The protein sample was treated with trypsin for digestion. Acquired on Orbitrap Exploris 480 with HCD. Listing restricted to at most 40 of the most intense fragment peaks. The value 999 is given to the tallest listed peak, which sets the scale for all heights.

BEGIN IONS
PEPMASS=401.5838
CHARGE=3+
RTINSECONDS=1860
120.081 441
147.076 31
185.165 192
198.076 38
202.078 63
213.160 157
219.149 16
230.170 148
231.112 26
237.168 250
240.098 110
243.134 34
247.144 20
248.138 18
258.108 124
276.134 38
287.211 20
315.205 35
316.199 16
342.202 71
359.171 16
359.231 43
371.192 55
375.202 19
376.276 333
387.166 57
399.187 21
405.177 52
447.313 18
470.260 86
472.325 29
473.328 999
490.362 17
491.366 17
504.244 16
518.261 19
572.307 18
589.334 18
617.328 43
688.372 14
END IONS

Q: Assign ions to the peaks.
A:
376.276 → y1 +K[+229.1629]
473.328 → y2 +P
237.168 → y2++
213.160 → b2 +VI
342.202 → b3 +E
470.260 → b4 +Q
617.328 → b5 +F
185.165 → a2
589.334 → a5
240.098 → internal EQ-H2O
243.134 → internal IE
248.138 → internal QF-CO
258.108 → internal EQ
276.134 → internal QF
371.192 → internal IEQ
387.166 → internal EQF-H2O
405.177 → internal EQF
518.261 → internal IEQF
120.081 → immonium F
230.170 → cleaved tag

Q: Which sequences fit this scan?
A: VIEQFLPK[+229.1629]
P(correct): 0.99

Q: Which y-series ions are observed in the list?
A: y1 and y2.

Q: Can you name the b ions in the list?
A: b2, b3, b4 and b5.

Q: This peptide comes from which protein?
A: GatB/YqeY domain-containing protein (EU348_19545, A0A411DSA0, Chryseobacterium indologenes), residues 86 to 93; it is shared, with other genes numbering 3.